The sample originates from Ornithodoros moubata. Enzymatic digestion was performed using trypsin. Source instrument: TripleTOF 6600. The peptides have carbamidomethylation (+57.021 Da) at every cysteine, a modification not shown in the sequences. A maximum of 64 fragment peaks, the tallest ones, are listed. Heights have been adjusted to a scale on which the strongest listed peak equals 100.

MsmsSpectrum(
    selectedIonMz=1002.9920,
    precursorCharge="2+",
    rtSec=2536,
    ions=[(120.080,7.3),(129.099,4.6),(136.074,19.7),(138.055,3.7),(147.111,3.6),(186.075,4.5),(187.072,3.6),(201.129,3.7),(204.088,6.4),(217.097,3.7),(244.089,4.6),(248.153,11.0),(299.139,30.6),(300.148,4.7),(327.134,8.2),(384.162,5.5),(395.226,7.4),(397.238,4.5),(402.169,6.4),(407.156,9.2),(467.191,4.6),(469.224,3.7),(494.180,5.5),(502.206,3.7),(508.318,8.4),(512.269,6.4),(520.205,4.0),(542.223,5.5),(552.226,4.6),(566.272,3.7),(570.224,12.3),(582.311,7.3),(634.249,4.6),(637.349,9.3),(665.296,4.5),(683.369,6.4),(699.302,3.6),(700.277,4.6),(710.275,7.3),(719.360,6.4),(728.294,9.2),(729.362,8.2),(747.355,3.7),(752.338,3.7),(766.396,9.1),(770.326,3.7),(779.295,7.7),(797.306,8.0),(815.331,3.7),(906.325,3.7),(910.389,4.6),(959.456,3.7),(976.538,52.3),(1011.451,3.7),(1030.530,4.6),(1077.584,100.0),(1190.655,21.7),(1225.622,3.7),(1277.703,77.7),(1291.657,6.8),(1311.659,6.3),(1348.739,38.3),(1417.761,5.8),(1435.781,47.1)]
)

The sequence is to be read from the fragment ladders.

The neutral mass is 2003.969 Da for the 2+ precursor at m/z 1002.9920.

From the C-terminus, the y series, with water plus one proton (19.018) as its origin:
y1 147.111: +128.093 = K
y2 248.153: +101.042 = T
y3 395.226: +147.073 = F
y4 508.318: +113.092 = L/I
y5 637.349: +129.031 = E
y6 766.396: +129.047 = E
y8 976.538: +210.142 = a gap, perhaps L/I + P
y9 1077.584: +101.046 = T
y10 1190.655: +113.071 = L/I
y11 1277.703: +87.048 = S
y12 1348.739: +71.036 = A
y13 1435.781: +87.042 = S
From the last y ion to the whole peptide (MH+): 569.20 = unidentified residues

The b-ion series, read from the N-terminus, with a start of 1.007 (one proton):
b2 327.134: +326.127 = perhaps Y + Y
b3 384.162: +57.028 = G
b ion 570.224: +186.062 = a gap, perhaps W, or A + D, or E + G
b ion 728.294: +158.070 = a gap, perhaps A + S, or G + T
b ion 815.331: +87.037 = S

So far the sequence reads [326.127 Da]G[186.062 Da]SASLT[210.142 Da]EELFTK, with masses in place of the unread parts. Any L could be I.

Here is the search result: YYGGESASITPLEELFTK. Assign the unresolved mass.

YY accounts for the 326.127 gap (calc. 326.127).
GE accounts for the 186.062 gap (calc. 186.064).
PL accounts for the 210.142 gap (calc. 210.137).
Its calculated mass is 2003.973 Da, and the precursor gives 2003.969.

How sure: 99%
Peaks accounted for: imm. F = 120.08 | y1-H2O = 129.10 | imm. Y = 136.07 | y1 = 147.11 | internal-GE = 187.07 | internal-GGE = 244.09 | y2 = 248.15 | a2 = 299.14 | b2 = 327.13 | b3 = 384.16 | y3 = 395.23 | internal-YGGE = 407.16 | internal-PLEE = 469.22 | y4 = 508.32 | a5 = 542.22 | b5-H2O = 552.23 | b5 = 570.22 | internal-PLEEL = 582.31 | y5 = 637.35 | b7-H2O = 710.28 | b7 = 728.29 | y6 = 766.40 | b8-H2O = 797.31 | b8 = 815.33 | b9-H2O = 910.39 | y8 = 976.54 | b10-H2O = 1011.45 | y9 = 1077.58 | y10 = 1190.66 | y11 = 1277.70 | y12 = 1348.74 | y13-H2O = 1417.76 | y13 = 1435.78